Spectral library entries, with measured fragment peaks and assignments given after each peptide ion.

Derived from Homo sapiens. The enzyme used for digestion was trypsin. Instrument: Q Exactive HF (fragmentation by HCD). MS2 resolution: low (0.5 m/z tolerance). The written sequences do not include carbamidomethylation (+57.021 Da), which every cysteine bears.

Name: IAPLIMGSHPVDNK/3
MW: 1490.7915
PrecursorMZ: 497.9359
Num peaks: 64
129.04 49 y1-H2O
130.15 18
136.08 14
147.16 18 y1
157.16 47 a2
169.10 22
175.12 21
183.16 100
184.21 12
185.15 36 b2
197.16 13
199.14 40
209.09 11
211.16 81
217.12 23
225.12 10
226.16 11
227.19 23
235.09 10
237.18 11
244.04 12
261.21 56 y2
262.11 11
267.23 11
282.18 22 b3
286.77 12 y5^2
298.22 12
324.19 25
350.19 14
355.09 21
367.10 14
376.20 13 y3
385.09 21
395.20 13 b4
411.14 11
413.07 19
414.18 13
427.29 40 y8^2
436.77 14
452.29 11
475.36 15 y4
479.10 13
480.17 27
481.24 10
492.95 41 y9^2
526.20 14
549.32 21 y10^2
555.35 12
572.31 84 y5
573.18 24 y5 isotope
605.90 11 y11^2
691.37 12 y6-H2O
701.37 18
708.32 13
709.33 12 y6
724.32 18
768.45 13
837.40 22
838.37 12
853.41 33 y8
854.37 13 y8 isotope
984.37 44 y9
985.34 14 y9 isotope
1097.54 13 y10
Conf.: 0.99